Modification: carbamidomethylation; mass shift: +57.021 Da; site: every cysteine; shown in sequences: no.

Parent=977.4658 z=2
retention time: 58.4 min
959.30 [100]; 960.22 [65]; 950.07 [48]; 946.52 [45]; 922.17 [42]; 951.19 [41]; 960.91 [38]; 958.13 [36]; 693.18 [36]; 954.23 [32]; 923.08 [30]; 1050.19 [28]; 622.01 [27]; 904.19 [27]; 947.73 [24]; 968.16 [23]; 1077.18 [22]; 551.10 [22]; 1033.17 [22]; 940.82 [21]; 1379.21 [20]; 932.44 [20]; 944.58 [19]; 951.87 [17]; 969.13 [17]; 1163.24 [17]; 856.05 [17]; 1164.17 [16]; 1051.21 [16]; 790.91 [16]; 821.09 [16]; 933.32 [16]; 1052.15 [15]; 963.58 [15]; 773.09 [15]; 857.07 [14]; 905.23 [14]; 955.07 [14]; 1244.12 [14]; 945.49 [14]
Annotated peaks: 922.17 = y8 | 693.18 = y6 | 923.08 = y8 isotope | 1050.19 = y9 | 622.01 = y5 | 904.19 = b8 | 968.16 = precursor-H2O^2 | 551.10 = y4 | 1163.24 = y10 | 1051.21 = y9 isotope | 790.91 = b7 | 821.09 = y7 | 773.09 = b7-H2O | 905.23 = b8 isotope
Leading candidate: MEDLSSQLQTQAAEQFK
Posterior probability: 90%
Alternatives: none in contention
Mods: none
Mass error: +1.1 ppm
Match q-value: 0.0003
Precursor neutral mass: 1952.917 Da
Order not fixed by the main ion series: M1-Q7, E14-K17

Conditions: Protease used: trypsin. MS/MS fragmentation: CID. Fragment masses are of low resolution, good to about 0.5 m/z.